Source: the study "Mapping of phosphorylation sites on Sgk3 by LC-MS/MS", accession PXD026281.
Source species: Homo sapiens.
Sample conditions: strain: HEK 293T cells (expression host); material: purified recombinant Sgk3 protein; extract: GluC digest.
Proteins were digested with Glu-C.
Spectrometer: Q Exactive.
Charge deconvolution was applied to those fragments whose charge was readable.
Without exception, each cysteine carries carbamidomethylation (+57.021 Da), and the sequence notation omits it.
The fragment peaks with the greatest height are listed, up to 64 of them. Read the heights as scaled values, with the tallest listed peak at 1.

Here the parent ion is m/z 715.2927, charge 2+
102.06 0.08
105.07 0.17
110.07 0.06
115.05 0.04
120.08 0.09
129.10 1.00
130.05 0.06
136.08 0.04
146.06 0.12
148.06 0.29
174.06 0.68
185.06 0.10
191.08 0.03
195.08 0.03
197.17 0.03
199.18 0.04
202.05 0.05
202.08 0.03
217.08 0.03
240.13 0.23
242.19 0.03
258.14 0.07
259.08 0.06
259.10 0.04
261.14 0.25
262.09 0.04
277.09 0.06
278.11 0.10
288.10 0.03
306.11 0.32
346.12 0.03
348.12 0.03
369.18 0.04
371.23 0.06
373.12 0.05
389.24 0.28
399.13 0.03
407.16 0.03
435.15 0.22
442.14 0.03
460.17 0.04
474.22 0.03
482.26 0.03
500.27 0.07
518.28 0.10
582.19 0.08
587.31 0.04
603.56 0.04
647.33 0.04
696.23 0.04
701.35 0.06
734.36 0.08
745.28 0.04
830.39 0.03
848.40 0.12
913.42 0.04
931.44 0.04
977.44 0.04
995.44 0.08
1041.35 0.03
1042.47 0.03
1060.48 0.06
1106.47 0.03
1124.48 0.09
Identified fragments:
148.06	y1+ +E
261.14	y2+ +L
389.24	y3+ +K
518.28	y4+ +E
647.33	y5+ +E
734.36	y6+ +S
848.40	y7+ +N
995.44	y8+ +M[Oxidation]
1124.48	y9+ +E
306.11	b2+ +SW[Dioxidation]
435.15	b3+ +E
582.19	b4+ +M[Oxidation]
696.23	b5+ +N
1041.35	b8+ +SEE
130.05	y1-H2O+
371.23	y3-H2O+
500.27	y4-H2O+
830.39	y7-H2O+
931.44	y8-CH4SO+
1060.48	y9-CH4SO+
1106.47	y9-H2O+
288.10	b2-H2O+
278.11	a2+
407.16	a3+
346.12	internal SEE
460.17	internal NSEE
474.22	internal SEEK
102.06	imm(E)
Candidate: SW[Dioxidation]EM[Oxidation]NSEEKLE
Posterior probability: 0.90
Chemical formula: C58H88N14O26S; Calculated mass: 1428.5715 Da; Error: -0.4 ppm; Backbone bonds with an ion: 9 of 10; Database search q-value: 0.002; Protein match: Peptidyl-prolyl cis-trans isomerase FKBP4 (FKBP4, Q02790); Protein positions: 258-268; Protein's organism: Homo sapiens